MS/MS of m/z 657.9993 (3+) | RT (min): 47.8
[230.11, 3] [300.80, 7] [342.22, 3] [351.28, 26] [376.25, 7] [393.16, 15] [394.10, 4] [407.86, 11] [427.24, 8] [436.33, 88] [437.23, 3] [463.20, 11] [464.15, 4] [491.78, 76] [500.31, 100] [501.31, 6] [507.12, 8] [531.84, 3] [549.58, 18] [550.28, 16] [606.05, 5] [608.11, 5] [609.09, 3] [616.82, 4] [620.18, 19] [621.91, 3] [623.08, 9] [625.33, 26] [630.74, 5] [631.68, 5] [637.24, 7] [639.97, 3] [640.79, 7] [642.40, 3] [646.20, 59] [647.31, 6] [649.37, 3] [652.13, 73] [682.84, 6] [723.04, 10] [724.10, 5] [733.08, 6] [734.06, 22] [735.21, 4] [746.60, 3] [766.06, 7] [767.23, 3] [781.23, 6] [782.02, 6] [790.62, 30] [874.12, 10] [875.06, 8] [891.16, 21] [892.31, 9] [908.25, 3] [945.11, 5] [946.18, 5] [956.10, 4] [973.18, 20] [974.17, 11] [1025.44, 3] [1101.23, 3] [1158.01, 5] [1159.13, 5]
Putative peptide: [TMT6plex]-YNTDC[Trioxidation]VQGLTHSK[TMT6plex], probability 90%
Elemental formula: C77[13C]8H136N20[15N]2O29S | Theoretical neutral mass: 1970.9773 Da | Error: -0.6 ppm | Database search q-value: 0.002 | Source protein: Sodium/potassium-transporting ATPase subunit alpha-3 (Atp1a3, Q6PIC6) | Species: Mus musculus | Measured neutral mass: 1970.976 Da
Fragment annotation:
- 500.31: y7^2
- 436.33: y6^2
- 652.13: precursor-H2O^3
- 790.62: y12^2
- 625.33: y9^2
- 351.28: y4^2
- 973.18: b6
- 549.58: y8^2
- 393.16: b1
- 407.86: y5^2
- 463.20: y2
- 974.17: b6 iso1
- 874.12: b5
- 723.04: b4
- 507.12: b2
- 376.25: y1
- 682.84: y10^2
- 724.10: b4 iso1
- 608.11: b3
- 394.10: b1 iso1
- 464.15: y2 iso1
- 1101.23: b7

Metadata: Material from Mus musculus was analysed. The digesting enzyme was trypsin. Fragmentation used: CID. Fragment m/z values are accurate only to about 0.5.